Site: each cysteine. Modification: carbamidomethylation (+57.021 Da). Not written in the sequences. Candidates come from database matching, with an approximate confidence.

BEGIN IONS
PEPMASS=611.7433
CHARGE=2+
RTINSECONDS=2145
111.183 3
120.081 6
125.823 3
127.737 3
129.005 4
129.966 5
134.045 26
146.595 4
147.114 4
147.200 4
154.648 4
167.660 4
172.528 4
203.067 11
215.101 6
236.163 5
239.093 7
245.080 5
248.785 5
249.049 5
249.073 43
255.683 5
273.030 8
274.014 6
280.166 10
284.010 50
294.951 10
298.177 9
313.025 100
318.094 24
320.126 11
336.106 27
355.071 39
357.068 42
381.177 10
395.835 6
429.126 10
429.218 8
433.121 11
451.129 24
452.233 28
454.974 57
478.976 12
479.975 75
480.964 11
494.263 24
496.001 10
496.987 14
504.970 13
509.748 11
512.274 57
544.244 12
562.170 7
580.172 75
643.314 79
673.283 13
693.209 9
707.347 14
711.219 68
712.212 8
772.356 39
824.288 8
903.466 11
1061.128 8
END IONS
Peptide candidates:
* VDPSLMEDSDD [high]
PTMs: none
Molecular formula: C48H75N11O24S
Error: +1.1 ppm
Matched intensity: 47%
Protein: Protein RER1 (RER1, O15258)
Residues: 87-97
Neutral mass: 1221.472 Da
Residues the ladder does not order: V1-D2, P3-S4
Peak annotations: 134.045 y1; 203.067 internal DS; 215.101 b2; 245.080 internal ED; 249.073 y2; 280.166 internal PSL-H2O; 298.177 internal PSL; 318.094 y3-H2O; 336.106 y3; 381.177 b4-H2O; 429.218 internal PSLM; 433.121 y4-H2O; 451.129 y4; 494.263 b5-H2O; 512.274 b5; 562.170 y5-H2O; 580.172 y5; 643.314 b6; 693.209 y6-H2O; 711.219 y6; 772.356 b7; 824.288 y7

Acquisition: Sample species: Homo sapiens. Fragmentation was carried out by HCD.